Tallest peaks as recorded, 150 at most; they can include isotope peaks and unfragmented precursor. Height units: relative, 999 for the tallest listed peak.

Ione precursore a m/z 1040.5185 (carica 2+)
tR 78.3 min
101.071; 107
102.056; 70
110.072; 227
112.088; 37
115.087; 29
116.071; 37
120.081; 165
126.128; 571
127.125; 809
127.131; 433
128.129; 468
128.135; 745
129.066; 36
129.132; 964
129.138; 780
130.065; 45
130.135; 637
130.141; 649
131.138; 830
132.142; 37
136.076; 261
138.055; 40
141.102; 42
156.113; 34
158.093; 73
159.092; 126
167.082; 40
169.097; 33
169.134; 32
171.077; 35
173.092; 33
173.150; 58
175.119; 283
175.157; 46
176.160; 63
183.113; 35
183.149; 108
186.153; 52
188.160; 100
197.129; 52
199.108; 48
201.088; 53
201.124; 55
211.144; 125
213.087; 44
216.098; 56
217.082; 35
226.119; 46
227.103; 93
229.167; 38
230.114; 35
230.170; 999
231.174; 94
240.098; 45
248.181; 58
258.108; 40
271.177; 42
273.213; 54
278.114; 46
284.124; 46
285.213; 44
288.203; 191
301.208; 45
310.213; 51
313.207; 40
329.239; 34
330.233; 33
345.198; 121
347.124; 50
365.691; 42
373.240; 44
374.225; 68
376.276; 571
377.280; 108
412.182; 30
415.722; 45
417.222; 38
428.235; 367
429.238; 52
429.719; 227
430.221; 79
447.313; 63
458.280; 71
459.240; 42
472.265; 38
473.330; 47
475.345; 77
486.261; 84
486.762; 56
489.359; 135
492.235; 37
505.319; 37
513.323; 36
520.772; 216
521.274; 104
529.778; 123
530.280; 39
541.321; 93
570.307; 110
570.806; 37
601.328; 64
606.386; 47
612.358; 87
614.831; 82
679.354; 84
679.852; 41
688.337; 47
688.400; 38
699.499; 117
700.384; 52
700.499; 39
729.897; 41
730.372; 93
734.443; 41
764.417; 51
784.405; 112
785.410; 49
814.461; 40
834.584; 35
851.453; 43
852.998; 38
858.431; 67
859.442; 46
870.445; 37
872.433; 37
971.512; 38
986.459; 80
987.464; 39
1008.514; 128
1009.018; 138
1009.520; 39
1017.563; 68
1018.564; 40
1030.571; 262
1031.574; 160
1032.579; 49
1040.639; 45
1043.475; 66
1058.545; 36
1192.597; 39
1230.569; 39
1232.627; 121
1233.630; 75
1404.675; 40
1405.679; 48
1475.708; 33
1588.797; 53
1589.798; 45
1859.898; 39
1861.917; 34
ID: [TMT6plex]-M[Oxidation]DLAGDSDGWVSLAELR (very likely)
Chemical formula: C86[13C]4H143N22[15N]O31S; Theoretical neutral mass: 2079.0146 Da; Error: +3.8 ppm; Share of listed intensity explained: 60%; Species: Mus musculus; Observed mass: 2079.022 Da; Order taken from the database: M1-D2, G5-D6, S7-D8, G9-V11, S12-E15
Peak assignments:
- imm(E), 102.056
- imm(R-NH3), 112.088
- reporter ion, 126.128
- reporter ion, 127.125
- reporter ion, 127.131
- reporter ion, 128.129
- reporter ion, 128.135
- reporter ion, 129.132
- reporter ion, 129.138
- reporter ion, 130.135
- reporter ion, 130.141
- reporter ion, 131.138
- reporter ion M+1, 132.142
- y1-NH3, 158.093
- imm(W), 159.092
- y1, 175.119
- intact tag, 230.170
- intact tag M+1, 231.174
- y2-NH3, 271.177
- y2, 288.203
- b2-CH4SO, 428.235
- b2-CH4SO M+1, 429.238
- b2, 492.235
- b3-CH4SO, 541.321
- b4-CH4SO, 612.358
- y6, 688.400
- b6-CH4SO, 784.405
- b6-CH4SO M+1, 785.410
- b8-CH4SO, 986.459
- b8-CH4SO M+1, 987.464
- precursor-CH4SO²⁺, 1008.514
- precursor-CH4SO²⁺ M+1, 1009.018
- precursor-CH4SO²⁺ M+2, 1009.520
- y9, 1030.571
- y9 M+1, 1031.574
- y9 M+2, 1032.579
- y11, 1232.627
- y11 M+1, 1233.630
- y13, 1404.675
- y13 M+1, 1405.679
- y14, 1475.708
- y15, 1588.797
- y15 M+1, 1589.798

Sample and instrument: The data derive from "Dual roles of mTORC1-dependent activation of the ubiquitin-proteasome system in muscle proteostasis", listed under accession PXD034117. Sample origin: Mus musculus. Conditions of this sample: material: skeletal muscle. Digestion of the proteins employed trypsin. MS/MS acquired on Q Exactive HF.